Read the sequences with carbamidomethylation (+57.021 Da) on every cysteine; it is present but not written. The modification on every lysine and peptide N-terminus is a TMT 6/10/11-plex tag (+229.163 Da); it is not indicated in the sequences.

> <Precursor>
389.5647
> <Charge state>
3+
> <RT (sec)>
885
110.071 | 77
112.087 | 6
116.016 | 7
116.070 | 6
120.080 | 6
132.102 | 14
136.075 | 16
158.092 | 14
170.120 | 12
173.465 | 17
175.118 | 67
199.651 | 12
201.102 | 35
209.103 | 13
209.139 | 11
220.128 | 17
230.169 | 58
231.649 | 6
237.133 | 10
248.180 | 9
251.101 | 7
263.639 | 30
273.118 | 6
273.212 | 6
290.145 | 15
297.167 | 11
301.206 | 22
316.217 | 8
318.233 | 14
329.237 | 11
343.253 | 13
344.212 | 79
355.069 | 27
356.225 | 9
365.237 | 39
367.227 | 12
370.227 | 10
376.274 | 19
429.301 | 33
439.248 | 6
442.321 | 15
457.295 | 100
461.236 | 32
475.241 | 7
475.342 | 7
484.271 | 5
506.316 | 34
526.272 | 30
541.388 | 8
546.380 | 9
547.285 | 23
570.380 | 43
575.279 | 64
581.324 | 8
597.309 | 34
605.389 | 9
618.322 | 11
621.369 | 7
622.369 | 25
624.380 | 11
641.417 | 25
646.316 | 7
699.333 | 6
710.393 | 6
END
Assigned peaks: 175.118 = y1+ +R, 290.145 = y2+ +D, 526.272 = y4+ +HV, 263.639 = y4++, 597.309 = y5+ +A, 710.393 = y6+ +L, 344.212 = b1+ +N, 457.295 = b2+ +L, 570.380 = b3+ +L, 641.417 = b4+ +A, 158.092 = y1-NH3+, 273.118 = y2-NH3+, 316.217 = a1+, 429.301 = a2+, 209.103 = int. AH, 209.139 = int. HV-CO, 237.133 = int. HV, 110.071 = H immonium, 112.087 = R-NH3 immonium, 230.169 = intact tag
Best match: NLLAHVDR (0.99)
Molecular formula: C48[13C]4H88N15[15N]O14; Calculated monoisotopic mass: 1165.6770 Da; Precursor mass error: -4.1 ppm; Intensity explained: 51%; Bonds covered: 6 of 7; Protein: Uncharacterized protein (CTHT_0041100, G0SA59); Protein's organism: Chaetomium thermophilum; Order not shown by the fragments: H5-V6

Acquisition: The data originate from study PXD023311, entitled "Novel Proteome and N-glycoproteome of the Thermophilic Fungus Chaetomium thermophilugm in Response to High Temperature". The sample was prepared from Thermochaetoides thermophila. Recorded for this sample: strain: CGMCC 3.17990; material: mycelium; medium: CCM medium; time: 3 days growth; temperature: 30, 50 and 55 °C mixed in one TMT set; fraction: 12. Digestion of the proteins employed trypsin. MS instrument: Q Exactive Plus | fragmentation: HCD.